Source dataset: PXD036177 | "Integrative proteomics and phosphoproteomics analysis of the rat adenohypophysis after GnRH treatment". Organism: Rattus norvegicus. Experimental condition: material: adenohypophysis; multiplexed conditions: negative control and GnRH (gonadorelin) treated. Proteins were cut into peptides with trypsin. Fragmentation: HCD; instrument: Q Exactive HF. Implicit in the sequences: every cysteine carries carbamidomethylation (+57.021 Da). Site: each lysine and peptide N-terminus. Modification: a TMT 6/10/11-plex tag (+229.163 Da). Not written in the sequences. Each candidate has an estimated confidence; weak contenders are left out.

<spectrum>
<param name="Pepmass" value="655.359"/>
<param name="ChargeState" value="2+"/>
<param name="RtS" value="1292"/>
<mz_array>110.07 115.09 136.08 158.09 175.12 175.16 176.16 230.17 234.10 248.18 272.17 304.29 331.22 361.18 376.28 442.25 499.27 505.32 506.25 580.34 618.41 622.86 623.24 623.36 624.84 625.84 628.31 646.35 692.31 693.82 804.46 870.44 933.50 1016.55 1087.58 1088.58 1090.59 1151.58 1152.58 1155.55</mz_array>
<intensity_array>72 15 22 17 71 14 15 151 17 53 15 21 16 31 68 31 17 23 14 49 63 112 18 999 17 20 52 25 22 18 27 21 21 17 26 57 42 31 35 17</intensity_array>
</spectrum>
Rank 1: M[Oxidation]EADLEK, probability 90%
Mods: oxidation on M1
Molecular formula: C50[13C]8H98N10[15N]2O19S
Matched intensity: 64%
Bond coverage: 5 of 6
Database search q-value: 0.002
Peak assignments: 376.28 = y1, 505.32 = y2, 618.41 = y3, 804.46 = y5, 933.50 = y6, 506.25 = b2, 692.31 = b4, 442.25 = b2-CH4SO, 628.31 = b4-CH4SO, 870.44 = b6-CH4SO, 623.36 = parent-CH4SO²⁺, 646.35 = parent-H2O²⁺, 230.17 = whole tag